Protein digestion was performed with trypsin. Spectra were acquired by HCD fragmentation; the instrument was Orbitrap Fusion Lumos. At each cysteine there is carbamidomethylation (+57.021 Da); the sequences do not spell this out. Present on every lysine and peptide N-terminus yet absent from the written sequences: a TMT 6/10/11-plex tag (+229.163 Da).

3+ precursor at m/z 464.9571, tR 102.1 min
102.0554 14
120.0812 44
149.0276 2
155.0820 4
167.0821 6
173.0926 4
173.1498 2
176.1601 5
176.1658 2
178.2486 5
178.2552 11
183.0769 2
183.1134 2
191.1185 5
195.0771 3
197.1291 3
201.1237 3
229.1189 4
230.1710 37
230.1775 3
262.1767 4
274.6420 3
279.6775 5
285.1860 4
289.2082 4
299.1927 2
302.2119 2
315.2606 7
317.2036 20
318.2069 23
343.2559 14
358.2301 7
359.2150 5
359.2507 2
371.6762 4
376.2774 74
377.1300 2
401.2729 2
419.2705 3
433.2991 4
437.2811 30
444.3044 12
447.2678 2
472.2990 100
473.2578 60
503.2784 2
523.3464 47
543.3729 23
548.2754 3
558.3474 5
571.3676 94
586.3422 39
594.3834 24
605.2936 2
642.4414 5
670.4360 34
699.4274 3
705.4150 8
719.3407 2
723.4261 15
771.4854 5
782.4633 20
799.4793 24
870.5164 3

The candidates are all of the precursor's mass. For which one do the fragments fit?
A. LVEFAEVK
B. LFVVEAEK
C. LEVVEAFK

C - LEVVEAFK.

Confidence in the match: 0.99
Annotated peaks: 102.0554 [E immonium], 120.0812 [F immonium], 201.1237 [int. EV-CO], 229.1189 [int. EV], 230.1710 [tag ion], 262.1767 [y2(2+)], 315.2606 [a1], 343.2559 [b1], 359.2507 [y1-NH3], 376.2774 [y1], 444.3044 [a2], 472.2990 [b2], 523.3464 [y2], 543.3729 [a3], 571.3676 [b3], 594.3834 [y3], 642.4414 [a4], 670.4360 [b4], 705.4150 [y4-H2O], 723.4261 [y4], 771.4854 [a5], 799.4793 [b5], 870.5164 [b6]